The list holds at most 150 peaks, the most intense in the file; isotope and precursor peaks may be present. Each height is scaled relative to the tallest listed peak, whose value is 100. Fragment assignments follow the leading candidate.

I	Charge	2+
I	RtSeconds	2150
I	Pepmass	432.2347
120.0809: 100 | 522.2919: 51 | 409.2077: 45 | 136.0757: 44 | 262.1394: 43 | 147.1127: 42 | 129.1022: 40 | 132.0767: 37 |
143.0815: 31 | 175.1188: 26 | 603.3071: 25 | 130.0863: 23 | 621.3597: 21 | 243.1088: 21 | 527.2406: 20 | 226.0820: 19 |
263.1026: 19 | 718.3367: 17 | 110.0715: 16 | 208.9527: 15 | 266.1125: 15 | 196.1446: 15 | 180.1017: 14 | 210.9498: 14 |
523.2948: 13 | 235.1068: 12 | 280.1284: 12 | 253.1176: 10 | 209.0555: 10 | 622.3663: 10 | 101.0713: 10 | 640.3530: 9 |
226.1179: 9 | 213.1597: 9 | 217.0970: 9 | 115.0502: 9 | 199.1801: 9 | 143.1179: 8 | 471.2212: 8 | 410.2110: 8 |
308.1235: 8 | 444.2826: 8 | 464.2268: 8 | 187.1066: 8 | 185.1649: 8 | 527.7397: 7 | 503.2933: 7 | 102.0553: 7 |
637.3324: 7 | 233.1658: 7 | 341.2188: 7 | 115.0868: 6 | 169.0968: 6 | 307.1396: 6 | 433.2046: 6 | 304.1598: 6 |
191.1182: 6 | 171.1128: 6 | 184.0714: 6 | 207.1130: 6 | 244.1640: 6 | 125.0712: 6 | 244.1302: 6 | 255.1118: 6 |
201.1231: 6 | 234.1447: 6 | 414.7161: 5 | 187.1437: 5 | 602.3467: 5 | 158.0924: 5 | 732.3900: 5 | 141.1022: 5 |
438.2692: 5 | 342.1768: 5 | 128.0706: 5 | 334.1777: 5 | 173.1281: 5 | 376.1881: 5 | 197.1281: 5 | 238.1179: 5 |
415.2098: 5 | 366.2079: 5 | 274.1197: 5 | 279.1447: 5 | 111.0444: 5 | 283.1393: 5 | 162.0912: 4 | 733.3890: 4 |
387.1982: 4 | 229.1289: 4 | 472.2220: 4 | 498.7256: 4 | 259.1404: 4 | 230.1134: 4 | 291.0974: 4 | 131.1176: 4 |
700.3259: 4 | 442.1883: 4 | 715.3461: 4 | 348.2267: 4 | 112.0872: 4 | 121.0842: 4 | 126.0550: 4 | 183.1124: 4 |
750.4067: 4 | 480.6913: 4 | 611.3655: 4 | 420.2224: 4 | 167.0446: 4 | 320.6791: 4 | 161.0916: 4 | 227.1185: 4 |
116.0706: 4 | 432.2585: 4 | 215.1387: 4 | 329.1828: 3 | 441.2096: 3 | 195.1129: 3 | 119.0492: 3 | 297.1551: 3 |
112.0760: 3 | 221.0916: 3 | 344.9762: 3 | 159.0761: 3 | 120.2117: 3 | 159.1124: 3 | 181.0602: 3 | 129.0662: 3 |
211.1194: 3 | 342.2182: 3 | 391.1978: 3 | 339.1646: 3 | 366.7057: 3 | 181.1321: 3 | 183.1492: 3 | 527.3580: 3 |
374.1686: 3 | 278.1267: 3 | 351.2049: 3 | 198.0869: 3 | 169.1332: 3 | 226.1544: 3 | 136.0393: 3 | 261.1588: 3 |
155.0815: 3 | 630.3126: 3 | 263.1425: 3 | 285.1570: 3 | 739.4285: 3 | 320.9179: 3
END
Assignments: 147.1127 = y1+; 262.1394 = y2+; 409.2077 = y3+; 522.2919 = y4+; 621.3597 = y5+; 243.1088 = b2+; 342.1768 = b3+; 129.1022 = y1-H2O+; 130.0863 = y1-NH3+; 244.1302 = y2-H2O+; 391.1978 = y3-H2O+; 732.3900 = y6-NH3+; 366.2079 = y6-H2O++; 226.0820 = b2-NH3+; 700.3259 = b6-NH3+; 341.2188 = int QVL; 376.1881 = int LFD; 101.0713 = Q immonium; 120.0809 = F immonium; 121.0842 = F immonium isotope; 263.1425 = y2+ isotope; 366.7057 = y6-H2O++ isotope; 410.2110 = y3+ isotope; 523.2948 = y4+ isotope; 622.3663 = y5+ isotope; 733.3890 = y6-NH3+ isotope
Interpretation: NQVLFDK - secure
Mods: none | Intensity explained: 37% | Taxon: Drosophila melanogaster

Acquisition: This sample is of Drosophila melanogaster origin. Peptides were produced with trypsin as the protease. Measured on Q Exactive (HCD).